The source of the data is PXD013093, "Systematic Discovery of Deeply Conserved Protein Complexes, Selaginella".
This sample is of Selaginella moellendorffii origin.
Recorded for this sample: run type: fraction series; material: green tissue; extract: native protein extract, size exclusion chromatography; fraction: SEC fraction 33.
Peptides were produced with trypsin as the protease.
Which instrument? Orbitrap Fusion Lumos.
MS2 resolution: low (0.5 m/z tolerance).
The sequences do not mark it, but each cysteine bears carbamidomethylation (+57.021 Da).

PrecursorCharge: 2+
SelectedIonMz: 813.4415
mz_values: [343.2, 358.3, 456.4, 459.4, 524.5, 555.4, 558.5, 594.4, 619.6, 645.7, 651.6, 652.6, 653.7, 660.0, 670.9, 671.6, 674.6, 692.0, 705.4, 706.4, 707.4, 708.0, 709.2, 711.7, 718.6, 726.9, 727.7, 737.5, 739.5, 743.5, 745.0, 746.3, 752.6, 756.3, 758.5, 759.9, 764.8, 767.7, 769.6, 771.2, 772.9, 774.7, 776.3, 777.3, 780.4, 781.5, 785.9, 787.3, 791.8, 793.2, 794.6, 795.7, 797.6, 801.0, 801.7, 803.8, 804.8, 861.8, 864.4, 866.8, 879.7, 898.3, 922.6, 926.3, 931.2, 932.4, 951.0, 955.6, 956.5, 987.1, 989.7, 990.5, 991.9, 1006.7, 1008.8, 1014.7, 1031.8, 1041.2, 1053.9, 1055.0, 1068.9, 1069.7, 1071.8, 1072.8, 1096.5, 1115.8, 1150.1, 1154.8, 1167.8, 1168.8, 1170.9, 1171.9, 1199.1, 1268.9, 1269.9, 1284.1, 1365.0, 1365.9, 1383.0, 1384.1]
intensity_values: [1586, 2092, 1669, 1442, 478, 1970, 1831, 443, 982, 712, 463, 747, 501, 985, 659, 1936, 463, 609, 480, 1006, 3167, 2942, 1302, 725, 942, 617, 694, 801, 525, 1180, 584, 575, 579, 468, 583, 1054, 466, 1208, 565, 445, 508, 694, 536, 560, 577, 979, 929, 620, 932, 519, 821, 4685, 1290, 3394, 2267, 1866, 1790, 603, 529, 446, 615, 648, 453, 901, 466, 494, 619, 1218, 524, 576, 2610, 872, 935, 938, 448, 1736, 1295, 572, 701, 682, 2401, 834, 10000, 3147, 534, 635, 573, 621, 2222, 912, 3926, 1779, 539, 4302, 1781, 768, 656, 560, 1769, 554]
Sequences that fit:
1. DVQIVGDDLLVTNPK (confidence 0.65)
2. DVQLVGDDLLVTNPK (confidence 0.35)
The sequence fits with Ile and with Leu.
Observed mass: 1624.868 Da
Assignments under the best match:
358.3 y3
459.4 y4
558.5 y5
671.6 y6
1014.7 y9
1071.8 y10
1170.9 y11
343.2 b3
456.4 b4
555.4 b5
955.6 b9
1167.8 b11
1268.9 b12
1383.0 b13
956.5 b9 isotope
1072.8 y10 isotope
1168.8 b11 isotope
1171.9 y11 isotope
1269.9 b12 isotope
1384.1 b13 isotope